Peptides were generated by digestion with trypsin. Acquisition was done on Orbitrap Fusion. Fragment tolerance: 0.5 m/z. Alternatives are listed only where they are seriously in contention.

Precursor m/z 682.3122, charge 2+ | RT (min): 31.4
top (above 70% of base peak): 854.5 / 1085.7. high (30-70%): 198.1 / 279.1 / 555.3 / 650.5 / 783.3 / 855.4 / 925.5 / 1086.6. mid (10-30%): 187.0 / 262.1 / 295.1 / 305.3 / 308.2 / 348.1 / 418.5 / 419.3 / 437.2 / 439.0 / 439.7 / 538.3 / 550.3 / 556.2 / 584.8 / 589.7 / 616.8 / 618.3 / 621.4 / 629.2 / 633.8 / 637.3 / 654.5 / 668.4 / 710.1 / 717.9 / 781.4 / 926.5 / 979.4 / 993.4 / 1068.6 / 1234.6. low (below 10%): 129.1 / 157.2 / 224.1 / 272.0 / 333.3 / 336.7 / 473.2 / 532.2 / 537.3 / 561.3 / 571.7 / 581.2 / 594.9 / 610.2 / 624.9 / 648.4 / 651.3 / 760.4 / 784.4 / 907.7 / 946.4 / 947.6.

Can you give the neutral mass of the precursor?
(m/z − 1.00728) × 2 = 1362.610 Da.

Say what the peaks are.
129.1 is y1-H2O | 279.1 is b2 | 305.3 is y3 | 439.0 is b3 | 537.3 is y5-H2O | 538.3 is y5-NH3 | 555.3 is y5 | 556.2 is y5 M+1 | 581.2 is b5 | 616.8 is y11++ | 637.3 is y6-NH3 | 654.5 is y6 | 710.1 is b6 | 783.3 is y7 | 784.4 is y7 M+1 | 854.5 is y8 | 855.4 is y8 M+1 | 907.7 is y9-H2O | 925.5 is y9 | 926.5 is y9 M+1 | 946.4 is b8 | 1068.6 is y10-NH3 | 1085.7 is y10 | 1086.6 is y10 M+1

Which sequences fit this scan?
MM[Oxidation]C[Carbamidomethyl]AAEVHLGTK
Confidence in the match: fairly high
Runners-up: M[Oxidation]MC[Carbamidomethyl]AAEVHLGTK, very low
Same sequence; the site is what is uncertain.